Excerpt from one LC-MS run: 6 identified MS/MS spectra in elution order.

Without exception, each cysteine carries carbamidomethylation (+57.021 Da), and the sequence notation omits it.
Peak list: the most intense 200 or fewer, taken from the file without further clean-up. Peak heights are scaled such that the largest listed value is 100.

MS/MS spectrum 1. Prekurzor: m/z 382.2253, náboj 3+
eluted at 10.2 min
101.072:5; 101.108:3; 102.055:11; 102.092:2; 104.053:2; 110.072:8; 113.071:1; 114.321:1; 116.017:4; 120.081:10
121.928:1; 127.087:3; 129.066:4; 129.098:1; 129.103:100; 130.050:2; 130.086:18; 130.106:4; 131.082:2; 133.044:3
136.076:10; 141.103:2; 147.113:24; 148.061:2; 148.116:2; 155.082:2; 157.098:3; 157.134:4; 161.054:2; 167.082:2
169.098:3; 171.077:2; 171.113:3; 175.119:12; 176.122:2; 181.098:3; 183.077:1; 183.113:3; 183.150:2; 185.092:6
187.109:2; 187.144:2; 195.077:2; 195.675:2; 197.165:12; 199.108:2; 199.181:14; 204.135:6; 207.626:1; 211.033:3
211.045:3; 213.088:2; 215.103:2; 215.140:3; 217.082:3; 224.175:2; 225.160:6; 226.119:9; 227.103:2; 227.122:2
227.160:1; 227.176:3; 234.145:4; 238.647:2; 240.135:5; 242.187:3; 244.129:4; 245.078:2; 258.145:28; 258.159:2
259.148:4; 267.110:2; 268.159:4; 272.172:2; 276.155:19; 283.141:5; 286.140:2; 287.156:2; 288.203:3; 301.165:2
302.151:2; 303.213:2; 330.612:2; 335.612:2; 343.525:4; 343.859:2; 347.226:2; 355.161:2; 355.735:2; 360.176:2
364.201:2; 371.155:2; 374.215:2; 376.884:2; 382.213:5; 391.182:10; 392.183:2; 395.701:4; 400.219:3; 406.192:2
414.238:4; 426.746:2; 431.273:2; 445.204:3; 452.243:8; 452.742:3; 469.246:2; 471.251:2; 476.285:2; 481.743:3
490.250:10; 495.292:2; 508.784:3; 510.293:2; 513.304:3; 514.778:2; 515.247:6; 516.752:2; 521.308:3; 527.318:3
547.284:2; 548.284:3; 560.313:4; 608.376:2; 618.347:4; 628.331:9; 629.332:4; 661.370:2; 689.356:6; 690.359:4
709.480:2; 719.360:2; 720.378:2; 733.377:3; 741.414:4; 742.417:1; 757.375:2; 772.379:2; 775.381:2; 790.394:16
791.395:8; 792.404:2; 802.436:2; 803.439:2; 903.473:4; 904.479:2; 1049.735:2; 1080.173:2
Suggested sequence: KLLGDKVDEK
Conf.: confident, 99%
Ion assignments: 129.103 = y1-18; 258.145 = y2-18; 147.113 = y1; 276.155 = y2; 130.086 = y1-17; 790.394 = y7; 102.055 = immonium E; 490.250 = y4; 391.182 = y3; 791.395 = y7 isotope; 452.243 = y8^2; 225.160 = b2-17; 903.473 = y8; 395.701 = y7^2; 618.347 = y5; 414.238 = internal LGDK; 259.148 = y2-18 isotope; 130.106 = y1-18 isotope; 400.219 = internal GDKV; 452.742 = y8^2 isotope; 101.108 = a1; 242.187 = b2; 733.377 = y6; 508.784 = y9^2; 527.318 = b5; 772.379 = y7-18; 426.746 = b8-17^2; 904.479 = y8 isotope; 148.116 = y1 isotope; 792.404 = y7 2nd isotope; 510.293 = b5-17; 224.175 = b2-18; 286.140 = internal LGD; 301.165 = y5-17^2; 392.183 = y3 isotope

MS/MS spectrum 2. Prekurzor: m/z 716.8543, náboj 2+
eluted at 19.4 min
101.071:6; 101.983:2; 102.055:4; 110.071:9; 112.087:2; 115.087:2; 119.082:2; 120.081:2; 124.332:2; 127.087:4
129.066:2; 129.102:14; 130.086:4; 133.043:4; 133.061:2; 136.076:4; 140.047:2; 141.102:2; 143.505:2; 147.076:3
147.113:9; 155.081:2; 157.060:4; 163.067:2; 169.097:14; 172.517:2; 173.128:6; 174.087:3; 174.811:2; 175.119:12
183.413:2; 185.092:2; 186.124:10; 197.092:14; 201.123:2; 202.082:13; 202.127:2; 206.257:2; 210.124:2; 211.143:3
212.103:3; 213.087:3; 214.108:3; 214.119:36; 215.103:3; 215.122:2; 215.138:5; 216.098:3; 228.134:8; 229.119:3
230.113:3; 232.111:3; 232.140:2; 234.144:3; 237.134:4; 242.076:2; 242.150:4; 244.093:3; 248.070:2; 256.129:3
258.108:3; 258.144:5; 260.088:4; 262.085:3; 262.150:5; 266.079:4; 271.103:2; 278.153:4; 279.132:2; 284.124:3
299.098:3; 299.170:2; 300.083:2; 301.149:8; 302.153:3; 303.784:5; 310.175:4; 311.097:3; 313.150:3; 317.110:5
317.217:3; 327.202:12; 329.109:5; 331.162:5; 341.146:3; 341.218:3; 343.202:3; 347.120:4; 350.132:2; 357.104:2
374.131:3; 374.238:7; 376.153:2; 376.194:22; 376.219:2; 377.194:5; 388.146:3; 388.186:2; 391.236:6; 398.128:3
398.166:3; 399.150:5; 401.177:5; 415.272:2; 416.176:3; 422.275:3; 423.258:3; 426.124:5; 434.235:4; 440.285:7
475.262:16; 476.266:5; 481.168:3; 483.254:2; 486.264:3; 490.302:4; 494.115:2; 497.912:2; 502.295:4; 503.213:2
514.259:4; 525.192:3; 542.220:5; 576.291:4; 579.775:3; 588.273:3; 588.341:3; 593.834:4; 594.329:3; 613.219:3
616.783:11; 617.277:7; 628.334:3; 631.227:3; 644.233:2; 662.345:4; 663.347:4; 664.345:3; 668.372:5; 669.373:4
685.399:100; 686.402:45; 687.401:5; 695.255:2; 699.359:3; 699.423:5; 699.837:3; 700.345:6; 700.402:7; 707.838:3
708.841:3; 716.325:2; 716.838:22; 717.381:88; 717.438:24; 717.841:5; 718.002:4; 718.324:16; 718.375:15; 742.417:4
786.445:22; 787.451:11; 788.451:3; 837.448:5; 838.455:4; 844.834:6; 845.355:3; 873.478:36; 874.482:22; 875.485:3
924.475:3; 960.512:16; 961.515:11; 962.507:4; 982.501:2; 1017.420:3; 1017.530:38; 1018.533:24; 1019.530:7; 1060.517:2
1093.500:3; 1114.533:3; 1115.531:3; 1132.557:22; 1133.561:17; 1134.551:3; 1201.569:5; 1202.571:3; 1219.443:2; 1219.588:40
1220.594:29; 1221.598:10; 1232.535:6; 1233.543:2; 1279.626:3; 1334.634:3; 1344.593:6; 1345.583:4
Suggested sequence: VNSDGSSTPIVNSR
Conf.: confident, 99%
Ion assignments: 685.399 = y6; 686.402 = y6 isotope; 1219.588 = y12; 1017.530 = y10; 873.478 = y8; 214.119 = b2; 1220.594 = y12 isotope; 1018.533 = y10 isotope; 376.194 = y3; 1132.557 = y11; 786.445 = y7; 874.482 = y8 isotope; 1133.561 = y11 isotope; 960.512 = y9; 475.262 = y4; 197.092 = b2-17; 202.082 = internal NS; 175.119 = y1; 327.202 = internal IVN; 961.515 = y9 isotope; 787.451 = y7 isotope; 1221.598 = y12 2nd isotope; 186.124 = a2; 301.149 = b3; 1019.530 = y10 2nd isotope; 262.150 = y2; 1201.569 = y12-18; 687.401 = y6 2nd isotope; 476.266 = y4 isotope; 399.150 = b4-17; 668.372 = y6-17; 317.110 = internal NSD; 542.220 = b6-18; 347.120 = internal SDGS; 260.088 = internal SDG; 669.373 = y6-17 isotope; 588.341 = y5; 174.087 = internal NS-28; 875.485 = y8 2nd isotope; 416.176 = b4; 1202.571 = y12-18 isotope; 302.153 = b3 isotope; 299.098 = internal NSD-18; 845.355 = b9; 374.131 = internal NSDG; 398.166 = b4-18; 211.143 = internal PI; 788.451 = y7 2nd isotope; 284.124 = b3-17; 215.122 = b2 isotope; 112.087 = immonium R-17; 242.076 = internal SDG-18

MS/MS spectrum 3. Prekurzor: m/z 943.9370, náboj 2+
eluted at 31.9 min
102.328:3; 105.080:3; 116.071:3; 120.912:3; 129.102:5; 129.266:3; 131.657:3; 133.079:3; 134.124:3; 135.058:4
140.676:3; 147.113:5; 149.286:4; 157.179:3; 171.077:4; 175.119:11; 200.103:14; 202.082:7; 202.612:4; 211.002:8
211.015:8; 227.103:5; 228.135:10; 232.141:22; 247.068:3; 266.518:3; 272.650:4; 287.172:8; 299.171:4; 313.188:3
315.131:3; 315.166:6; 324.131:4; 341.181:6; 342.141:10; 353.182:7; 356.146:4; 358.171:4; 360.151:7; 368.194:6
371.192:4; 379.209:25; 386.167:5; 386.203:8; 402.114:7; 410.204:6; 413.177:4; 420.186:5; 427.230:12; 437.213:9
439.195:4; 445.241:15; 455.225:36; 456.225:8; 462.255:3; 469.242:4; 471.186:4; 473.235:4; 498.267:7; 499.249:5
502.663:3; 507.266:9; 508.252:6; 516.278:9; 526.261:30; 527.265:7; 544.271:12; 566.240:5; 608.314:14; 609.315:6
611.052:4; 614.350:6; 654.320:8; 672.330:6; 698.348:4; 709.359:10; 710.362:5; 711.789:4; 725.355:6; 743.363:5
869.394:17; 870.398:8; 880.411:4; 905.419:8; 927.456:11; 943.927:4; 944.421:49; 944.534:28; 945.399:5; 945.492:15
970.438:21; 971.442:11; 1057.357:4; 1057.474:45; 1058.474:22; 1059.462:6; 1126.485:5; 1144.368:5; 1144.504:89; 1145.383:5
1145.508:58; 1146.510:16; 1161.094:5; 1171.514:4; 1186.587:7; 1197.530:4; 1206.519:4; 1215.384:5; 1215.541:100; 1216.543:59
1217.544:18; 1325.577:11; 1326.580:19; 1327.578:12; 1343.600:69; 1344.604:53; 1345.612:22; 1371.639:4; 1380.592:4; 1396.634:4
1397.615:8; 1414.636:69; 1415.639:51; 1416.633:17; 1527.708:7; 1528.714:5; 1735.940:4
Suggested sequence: GTSGGLAQASSTCTTQFGR
Conf.: confident, 99%
Ion assignments: 1215.541 = y11; 1144.504 = y10; 1343.600 = y12; 1414.636 = y13; 1216.543 = y11 isotope; 1145.508 = y10 isotope; 1344.604 = y12 isotope; 1415.639 = y13 isotope; 1057.474 = y9; 455.225 = b6-18; 526.261 = b7-18; 379.209 = y3; 1345.612 = y12 2nd isotope; 232.141 = y2; 1058.474 = y9 isotope; 970.438 = y8; 1326.580 = y12-17; 1217.544 = y11 2nd isotope; 1416.633 = y13 2nd isotope; 869.394 = y7; 1146.510 = y10 2nd isotope; 445.241 = a6; 200.103 = internal AQ; 608.314 = y5; 544.271 = b7; 1327.578 = y12-17 isotope; 175.119 = y1; 1325.577 = y12-18; 971.442 = y8 isotope; 342.141 = b5-18; 709.359 = y6; 228.135 = internal GGL; 507.266 = y4; 516.278 = a7; 654.320 = b8-18; 870.398 = y7 isotope; 1397.615 = y13-17; 456.225 = b6-18 isotope; 202.082 = internal SGG; 527.265 = b7-18 isotope; 1527.708 = y14; 360.151 = b5; 315.166 = internal SGGL; 672.330 = b8; 725.355 = b9-18; 609.315 = y5 isotope; 1126.485 = y10-18; 743.363 = b9; 710.362 = y6 isotope; 1528.714 = y14 isotope; 1380.592 = b15; 473.235 = b6; 1396.634 = y13-18; 1197.530 = y11-18; 299.171 = internal GGLA; 358.171 = internal AQAS; 313.188 = internal LAQ

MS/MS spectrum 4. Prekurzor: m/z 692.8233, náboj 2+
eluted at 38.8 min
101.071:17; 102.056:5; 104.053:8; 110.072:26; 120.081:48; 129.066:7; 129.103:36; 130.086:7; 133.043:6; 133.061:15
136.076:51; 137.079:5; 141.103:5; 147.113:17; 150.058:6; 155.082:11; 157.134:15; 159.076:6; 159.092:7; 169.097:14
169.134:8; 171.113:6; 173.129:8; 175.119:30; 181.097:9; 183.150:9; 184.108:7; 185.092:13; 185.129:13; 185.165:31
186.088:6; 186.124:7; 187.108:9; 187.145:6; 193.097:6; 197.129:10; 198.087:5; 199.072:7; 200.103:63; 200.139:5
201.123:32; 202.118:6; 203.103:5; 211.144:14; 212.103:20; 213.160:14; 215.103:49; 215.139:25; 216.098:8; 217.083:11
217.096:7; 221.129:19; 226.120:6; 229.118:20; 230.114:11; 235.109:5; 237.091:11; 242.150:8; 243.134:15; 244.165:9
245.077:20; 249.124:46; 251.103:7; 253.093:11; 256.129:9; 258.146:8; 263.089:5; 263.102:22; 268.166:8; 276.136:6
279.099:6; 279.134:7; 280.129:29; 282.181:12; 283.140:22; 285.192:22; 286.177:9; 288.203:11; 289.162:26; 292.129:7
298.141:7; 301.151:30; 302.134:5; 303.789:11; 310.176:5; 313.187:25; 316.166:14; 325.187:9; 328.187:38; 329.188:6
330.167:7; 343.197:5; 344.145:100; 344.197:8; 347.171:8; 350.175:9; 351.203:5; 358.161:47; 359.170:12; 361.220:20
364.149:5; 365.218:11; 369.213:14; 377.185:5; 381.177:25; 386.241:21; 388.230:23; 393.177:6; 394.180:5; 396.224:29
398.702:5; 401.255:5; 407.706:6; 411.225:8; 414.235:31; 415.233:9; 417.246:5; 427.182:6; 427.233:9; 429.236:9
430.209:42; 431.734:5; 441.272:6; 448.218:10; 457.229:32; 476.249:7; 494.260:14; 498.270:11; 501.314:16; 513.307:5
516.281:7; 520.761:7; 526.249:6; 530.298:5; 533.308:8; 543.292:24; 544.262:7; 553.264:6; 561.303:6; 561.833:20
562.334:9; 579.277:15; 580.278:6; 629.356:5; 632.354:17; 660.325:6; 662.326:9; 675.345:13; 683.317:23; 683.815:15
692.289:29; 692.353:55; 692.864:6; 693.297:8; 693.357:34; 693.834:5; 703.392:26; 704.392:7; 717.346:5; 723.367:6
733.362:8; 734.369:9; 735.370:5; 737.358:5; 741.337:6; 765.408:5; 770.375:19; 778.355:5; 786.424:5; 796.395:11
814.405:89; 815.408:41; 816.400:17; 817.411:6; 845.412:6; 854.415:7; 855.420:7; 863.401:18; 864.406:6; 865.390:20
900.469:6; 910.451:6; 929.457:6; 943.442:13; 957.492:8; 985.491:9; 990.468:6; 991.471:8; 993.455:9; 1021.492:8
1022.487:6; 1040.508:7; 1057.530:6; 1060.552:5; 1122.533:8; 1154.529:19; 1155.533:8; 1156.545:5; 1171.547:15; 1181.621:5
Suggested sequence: FDTGNM[Oxidation]AMIVGGR
Conf.: fairly confident, 90%
Ion assignments: 120.081 = immonium F; 175.119 = y1; 289.162 = y3; 703.392 = y7; 388.230 = y4; 263.102 = b2; 632.354 = y6; 501.314 = y5; 957.492 = y10-64; 1122.533 = y11; 1021.492 = y10; 104.053 = immonium M; 704.392 = y7 isotope; 553.264 = y11-17^2; 1022.487 = y10 isotope; 900.469 = y9-64; 786.424 = y8-64; 364.149 = b3; 235.109 = a2

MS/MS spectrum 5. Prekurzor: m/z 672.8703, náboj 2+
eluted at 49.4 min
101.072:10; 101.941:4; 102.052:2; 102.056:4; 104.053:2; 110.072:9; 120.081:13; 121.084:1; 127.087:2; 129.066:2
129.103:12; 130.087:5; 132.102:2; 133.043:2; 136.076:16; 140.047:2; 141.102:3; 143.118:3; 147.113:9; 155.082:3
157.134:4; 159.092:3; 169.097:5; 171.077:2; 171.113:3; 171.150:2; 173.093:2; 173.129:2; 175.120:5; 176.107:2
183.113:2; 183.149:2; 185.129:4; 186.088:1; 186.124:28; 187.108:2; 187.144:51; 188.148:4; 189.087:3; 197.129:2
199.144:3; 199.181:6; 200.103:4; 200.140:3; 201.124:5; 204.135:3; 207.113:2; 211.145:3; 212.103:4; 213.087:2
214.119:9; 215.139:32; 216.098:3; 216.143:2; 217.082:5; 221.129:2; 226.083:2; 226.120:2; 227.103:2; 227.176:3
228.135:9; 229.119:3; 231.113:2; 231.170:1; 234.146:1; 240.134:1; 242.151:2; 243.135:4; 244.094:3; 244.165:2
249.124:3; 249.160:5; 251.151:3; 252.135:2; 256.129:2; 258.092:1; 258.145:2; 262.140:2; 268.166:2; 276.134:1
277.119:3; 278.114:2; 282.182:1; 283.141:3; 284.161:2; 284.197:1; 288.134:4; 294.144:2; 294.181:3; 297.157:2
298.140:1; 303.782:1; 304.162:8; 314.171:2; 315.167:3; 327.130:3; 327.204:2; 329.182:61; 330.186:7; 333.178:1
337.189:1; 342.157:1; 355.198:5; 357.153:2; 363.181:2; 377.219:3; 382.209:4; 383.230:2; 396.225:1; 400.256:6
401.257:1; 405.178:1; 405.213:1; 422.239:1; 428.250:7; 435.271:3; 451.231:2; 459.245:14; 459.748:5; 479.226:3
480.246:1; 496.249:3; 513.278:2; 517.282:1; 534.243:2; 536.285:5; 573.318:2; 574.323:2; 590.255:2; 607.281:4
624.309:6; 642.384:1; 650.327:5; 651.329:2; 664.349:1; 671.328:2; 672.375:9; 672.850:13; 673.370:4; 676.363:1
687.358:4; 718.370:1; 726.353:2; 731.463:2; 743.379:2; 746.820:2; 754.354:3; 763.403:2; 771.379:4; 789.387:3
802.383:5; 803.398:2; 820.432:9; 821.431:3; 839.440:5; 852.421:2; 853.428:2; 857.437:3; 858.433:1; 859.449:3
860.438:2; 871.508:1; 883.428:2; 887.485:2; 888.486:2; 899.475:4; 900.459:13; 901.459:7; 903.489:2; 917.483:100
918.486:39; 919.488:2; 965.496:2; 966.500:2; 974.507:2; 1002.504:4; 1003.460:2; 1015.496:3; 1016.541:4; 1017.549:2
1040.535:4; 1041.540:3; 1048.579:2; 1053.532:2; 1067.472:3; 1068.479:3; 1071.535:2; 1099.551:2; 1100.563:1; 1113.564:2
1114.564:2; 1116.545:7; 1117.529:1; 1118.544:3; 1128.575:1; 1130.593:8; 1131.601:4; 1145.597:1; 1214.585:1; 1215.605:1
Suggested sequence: TINVPGLNNQFK
Conf.: confident, 99%
Ion assignments: 917.483 = y8; 329.182 = b3; 187.144 = a2; 918.486 = y8 isotope; 215.139 = b2; 186.124 = internal NV-28; 459.245 = y8^2; 120.081 = immonium F; 900.459 = y8-17; 129.103 = y1-18; 101.072 = immonium Q; 820.432 = y7; 147.113 = y1; 228.135 = internal IN; 214.119 = internal NV; 1130.593 = y10; 901.459 = y8-17 isotope; 330.186 = b3 isotope; 428.250 = b4; 400.256 = a4; 624.309 = internal PGLNNQ; 459.748 = y8^2 isotope; 536.285 = y4; 130.087 = y1-17; 650.327 = y5; 1131.601 = y10 isotope; 188.148 = a2 isotope; 382.209 = y6^2; 155.082 = internal PG; 496.249 = internal PGLNN; 294.181 = y2; 821.431 = y7 isotope; 143.118 = internal GL-28; 200.140 = internal IN-28; 171.113 = internal GL; 919.488 = y8 2nd isotope; 327.204 = internal INV; 803.398 = y7-17; 1113.564 = y10-17; 763.403 = y6; 216.143 = b2 isotope; 197.129 = b2-18; 651.329 = y5 isotope; 268.166 = internal PGL; 357.153 = internal NNQ; 1114.564 = y10-17 isotope; 127.087 = internal PG-28; 422.239 = y3; 405.213 = y3-17; 276.134 = internal QF; 401.257 = a4 isotope; 664.349 = p-17^2; 121.084 = immonium F isotope

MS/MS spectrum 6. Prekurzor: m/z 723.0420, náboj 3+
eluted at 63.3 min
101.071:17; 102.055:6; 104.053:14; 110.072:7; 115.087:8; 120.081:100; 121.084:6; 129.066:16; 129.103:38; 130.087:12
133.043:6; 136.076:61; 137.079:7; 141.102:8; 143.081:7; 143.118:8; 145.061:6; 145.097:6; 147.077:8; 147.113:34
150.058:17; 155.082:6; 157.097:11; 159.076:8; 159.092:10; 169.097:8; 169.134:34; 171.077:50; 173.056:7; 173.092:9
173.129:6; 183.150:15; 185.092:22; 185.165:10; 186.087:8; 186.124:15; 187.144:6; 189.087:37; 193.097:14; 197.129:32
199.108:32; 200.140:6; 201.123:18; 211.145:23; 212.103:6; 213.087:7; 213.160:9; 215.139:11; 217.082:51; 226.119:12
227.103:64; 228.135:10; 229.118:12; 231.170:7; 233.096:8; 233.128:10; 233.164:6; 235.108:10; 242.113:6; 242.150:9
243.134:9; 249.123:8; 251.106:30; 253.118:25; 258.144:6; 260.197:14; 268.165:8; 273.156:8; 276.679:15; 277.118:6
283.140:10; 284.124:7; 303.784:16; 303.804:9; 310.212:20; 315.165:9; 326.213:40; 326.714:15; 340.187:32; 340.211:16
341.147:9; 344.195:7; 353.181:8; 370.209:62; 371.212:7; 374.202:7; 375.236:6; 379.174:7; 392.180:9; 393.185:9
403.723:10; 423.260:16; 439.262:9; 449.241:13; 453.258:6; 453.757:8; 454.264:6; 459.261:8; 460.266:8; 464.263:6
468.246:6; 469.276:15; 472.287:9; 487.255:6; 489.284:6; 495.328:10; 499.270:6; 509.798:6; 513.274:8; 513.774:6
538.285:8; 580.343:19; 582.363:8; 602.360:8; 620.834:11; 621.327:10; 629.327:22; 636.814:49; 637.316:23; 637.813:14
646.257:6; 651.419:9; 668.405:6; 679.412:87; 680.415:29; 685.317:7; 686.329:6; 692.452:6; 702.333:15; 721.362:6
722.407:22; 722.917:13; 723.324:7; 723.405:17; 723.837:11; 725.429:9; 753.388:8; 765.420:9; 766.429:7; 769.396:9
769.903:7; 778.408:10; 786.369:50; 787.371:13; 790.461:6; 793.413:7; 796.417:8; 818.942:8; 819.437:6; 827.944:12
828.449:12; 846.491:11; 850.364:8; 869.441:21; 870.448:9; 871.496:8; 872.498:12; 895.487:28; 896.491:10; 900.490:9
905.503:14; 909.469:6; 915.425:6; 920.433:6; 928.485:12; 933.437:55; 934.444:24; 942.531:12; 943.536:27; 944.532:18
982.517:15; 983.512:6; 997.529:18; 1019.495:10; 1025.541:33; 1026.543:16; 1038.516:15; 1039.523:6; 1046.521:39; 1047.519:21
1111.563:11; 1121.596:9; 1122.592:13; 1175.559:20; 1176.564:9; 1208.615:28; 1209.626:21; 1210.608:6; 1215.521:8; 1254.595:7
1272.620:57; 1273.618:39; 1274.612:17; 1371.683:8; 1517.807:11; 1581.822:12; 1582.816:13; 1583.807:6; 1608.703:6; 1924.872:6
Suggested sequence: TDPSGKPIVPELFTM[Oxidation]DYIK
Conf.: confident, 99%
Ion assignments: 120.081 = immonium F; 370.209 = internal PSGK; 136.076 = immonium Y; 1272.620 = y10; 933.437 = y7; 217.082 = b2; 786.369 = y6; 636.814 = y10^2; 1273.618 = y10 isotope; 1046.521 = y8; 129.103 = y1-18; 189.087 = a2; 147.113 = y1; 340.187 = internal PEL; 1208.615 = y10-64; 895.487 = b9; 934.444 = y7 isotope; 637.316 = y10^2 isotope; 1209.626 = y10-64 isotope; 869.441 = y7-64; 1047.519 = y8 isotope; 1175.559 = y9; 310.212 = internal PIV; 580.343 = internal PSGKPI; 1274.612 = y10 2nd isotope; 423.260 = y3; 982.517 = y8-64; 637.813 = y10^2 2nd isotope; 104.053 = immonium M; 260.197 = y2; 1582.816 = y13 isotope; 787.371 = y6 isotope; 1581.822 = y13; 130.087 = y1-17; 1111.563 = y9-64; 896.491 = b9 isotope; 621.327 = y5-64; 778.408 = b8-18; 1176.564 = y9 isotope; 870.448 = y7-64 isotope; 392.180 = internal DYI; 796.417 = b8; 273.156 = internal SGK; 1371.683 = y11; 538.285 = y4; 685.317 = y5; 371.212 = internal PSGK isotope; 1254.595 = y10-18; 137.079 = immonium Y isotope; 121.084 = immonium F isotope; 915.425 = y7-18; 1583.807 = y13 2nd isotope; 102.055 = immonium E; 487.255 = internal PELF; 242.113 = internal PSG

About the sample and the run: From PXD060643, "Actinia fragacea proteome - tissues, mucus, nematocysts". Sample source (organism): Actinia fragacea. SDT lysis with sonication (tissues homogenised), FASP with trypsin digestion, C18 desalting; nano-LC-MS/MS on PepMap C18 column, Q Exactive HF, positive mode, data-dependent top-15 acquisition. Recorded for this sample: extract: SDT buffer protein extract, trypsin digest. Protease used: trypsin. Setup: Q Exactive HF, HCD.